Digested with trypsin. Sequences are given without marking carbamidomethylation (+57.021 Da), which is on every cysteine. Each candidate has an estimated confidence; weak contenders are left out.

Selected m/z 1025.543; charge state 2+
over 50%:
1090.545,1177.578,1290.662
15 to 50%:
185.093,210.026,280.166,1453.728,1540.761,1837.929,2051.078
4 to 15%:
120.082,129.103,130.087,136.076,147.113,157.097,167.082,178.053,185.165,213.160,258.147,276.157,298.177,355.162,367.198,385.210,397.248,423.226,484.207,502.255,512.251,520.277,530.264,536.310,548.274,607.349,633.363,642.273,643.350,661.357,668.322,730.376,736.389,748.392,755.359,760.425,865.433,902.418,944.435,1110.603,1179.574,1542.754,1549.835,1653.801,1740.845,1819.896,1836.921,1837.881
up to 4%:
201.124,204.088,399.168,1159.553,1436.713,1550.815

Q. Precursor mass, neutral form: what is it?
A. (m/z − 1.00728) × 2 = 2049.071 Da.

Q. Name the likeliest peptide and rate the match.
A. VLPSLSYLSPQEEALFEK
Conf.: 0.99
Other candidates: none close

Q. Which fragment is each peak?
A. 147.113 y1, 276.157 y2, 423.226 y3, 536.310 y4, 607.349 y5, 736.389 y6, 865.433 y7, 1090.545 y9, 1177.578 y10, 1290.662 y11, 1453.728 y12, 1540.761 y13, 1837.929 y16, 213.160 b2, 397.248 b4, 760.425 b7, 129.103 y1-H2O, 130.087 y1-NH3, 258.147 y2-H2O, 185.165 a2, 157.097 internal PS-CO, 167.082 internal PS-H2O, 185.093 internal PS, 201.124 internal SL, 280.166 internal LPS-H2O, 298.177 internal LPS, 355.162 internal PQE, 385.210 internal PSLS, 484.207 internal PQEE, 548.274 internal PSLSY, 661.357 internal PSLSYL, 120.082 F immonium, 136.076 Y immonium